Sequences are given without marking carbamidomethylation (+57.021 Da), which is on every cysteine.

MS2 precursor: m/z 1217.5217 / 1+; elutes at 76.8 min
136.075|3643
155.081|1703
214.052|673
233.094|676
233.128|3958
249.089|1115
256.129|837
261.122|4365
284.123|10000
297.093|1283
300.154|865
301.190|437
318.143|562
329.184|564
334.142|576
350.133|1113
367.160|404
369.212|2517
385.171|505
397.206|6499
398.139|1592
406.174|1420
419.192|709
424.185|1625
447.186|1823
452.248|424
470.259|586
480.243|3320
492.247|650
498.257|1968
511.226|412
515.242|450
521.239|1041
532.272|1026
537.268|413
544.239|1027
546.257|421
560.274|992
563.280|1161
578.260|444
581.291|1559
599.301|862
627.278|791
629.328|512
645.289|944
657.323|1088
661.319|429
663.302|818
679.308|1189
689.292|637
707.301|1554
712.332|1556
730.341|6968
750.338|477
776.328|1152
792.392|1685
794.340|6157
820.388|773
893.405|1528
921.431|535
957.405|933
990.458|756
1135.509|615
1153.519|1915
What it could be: {"YPYPGELTMM[Oxidation]": "tentative", "YPYPGELTM[Oxidation]M": "tentative"}
Neutral mass: 1216.514 Da
Annotated peaks (best match): 297.093 -> y2, 398.139 -> y3, 511.226 -> y4, 794.340 -> y7, 957.405 -> y8, 261.122 -> b2, 424.185 -> b3, 521.239 -> b4, 578.260 -> b5, 707.301 -> b6, 820.388 -> b7, 921.431 -> b8, 233.094 -> y2-64, 334.142 -> y3-64, 730.341 -> y7-64, 776.328 -> y7-18, 893.405 -> y8-64, 990.458 -> y9-64, 689.292 -> b6-18, 233.128 -> a2, 679.308 -> a6, 792.392 -> a7, 1153.519 -> prec-64, 284.123 -> int. PGE, 300.154 -> int. GEL, 318.143 -> int. YPG, 397.206 -> int. PGEL, 447.186 -> int. YPGE, 498.257 -> int. PGELT, 544.239 -> int. PYPGE, 657.323 -> int. PYPGEL, 136.075 -> imm(Y)

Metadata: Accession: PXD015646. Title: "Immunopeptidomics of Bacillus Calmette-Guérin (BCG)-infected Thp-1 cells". Sample details: organism: Homo sapiens infected with Mycobacterium bovis BCG; strain: THP-1; material: macrophage-like cells (PMA-differentiated); treatment: infection with BCG-GFP; extract: HLA class I-bound peptides (W6/32 immunoprecipitation); fraction: pooled odd HPLC fractions. Sample preparation did not include digestion with a protease. The data come from Orbitrap Fusion Lumos.